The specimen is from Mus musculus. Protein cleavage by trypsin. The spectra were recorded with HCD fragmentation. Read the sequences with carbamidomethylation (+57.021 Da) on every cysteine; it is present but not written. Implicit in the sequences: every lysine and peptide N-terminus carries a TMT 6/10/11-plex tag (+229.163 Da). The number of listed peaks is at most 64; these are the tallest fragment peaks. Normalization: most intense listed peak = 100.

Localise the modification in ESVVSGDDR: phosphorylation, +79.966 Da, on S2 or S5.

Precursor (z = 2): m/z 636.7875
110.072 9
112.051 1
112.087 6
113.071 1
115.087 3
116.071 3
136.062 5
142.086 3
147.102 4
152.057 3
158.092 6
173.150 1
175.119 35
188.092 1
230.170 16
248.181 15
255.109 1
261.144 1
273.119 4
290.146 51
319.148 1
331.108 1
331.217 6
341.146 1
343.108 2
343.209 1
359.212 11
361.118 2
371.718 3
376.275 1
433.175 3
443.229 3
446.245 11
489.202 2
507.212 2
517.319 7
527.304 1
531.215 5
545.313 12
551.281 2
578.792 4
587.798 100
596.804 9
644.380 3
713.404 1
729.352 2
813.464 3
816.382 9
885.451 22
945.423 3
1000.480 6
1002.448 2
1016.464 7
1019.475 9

The residue carrying it is S5: ESVVS[Phospho]GDDR. Looking at b2 at 446.245, b3 at 545.313 and b4 at 644.380, the match is with S5, not with S2.

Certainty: 99%
Interpreted peaks: 112.087 immonium R-NH3; 158.092 y1-NH3; 175.119 y1; 230.170 intact tag; 273.119 y2-NH3; 290.146 y2; 331.217 a1; 359.212 b1; 446.245 b2; 517.319 a3; 527.304 b3-H2O; 531.215 y5-H3PO4; 545.313 b3; 587.798 prec-H3PO4(2+); 644.380 b4; 713.404 b5-H3PO4; 729.352 y7-H3PO4; 816.382 y8-H3PO4; 885.451 b7-H3PO4; 1000.480 b8-H3PO4